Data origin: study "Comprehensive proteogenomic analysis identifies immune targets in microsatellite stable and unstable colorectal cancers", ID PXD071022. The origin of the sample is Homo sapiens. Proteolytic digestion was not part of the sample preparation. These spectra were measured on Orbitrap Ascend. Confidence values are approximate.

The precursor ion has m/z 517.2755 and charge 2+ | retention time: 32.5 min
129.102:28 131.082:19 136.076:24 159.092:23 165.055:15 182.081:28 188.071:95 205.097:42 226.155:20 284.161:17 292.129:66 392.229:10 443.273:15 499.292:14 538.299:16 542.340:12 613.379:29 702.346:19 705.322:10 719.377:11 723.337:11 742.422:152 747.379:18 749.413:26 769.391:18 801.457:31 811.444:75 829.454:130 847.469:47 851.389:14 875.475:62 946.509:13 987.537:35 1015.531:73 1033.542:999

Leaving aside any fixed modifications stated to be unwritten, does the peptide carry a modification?
The answer is no.

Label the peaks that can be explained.
y1 +W (205.097), y2 +S (292.129), y6 (747.379), y7 +K (875.475), y8 +A (946.509), b4 (443.273), b5 +V (542.340), b6 +A (613.379), b7 +E (742.422), b8 +S (829.454), b8-H2O (811.444), a2 (131.082), a8 (801.457), prec (1033.542), W immonium (159.092)

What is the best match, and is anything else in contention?
SAKRVAESW
Confidence in the match: 99%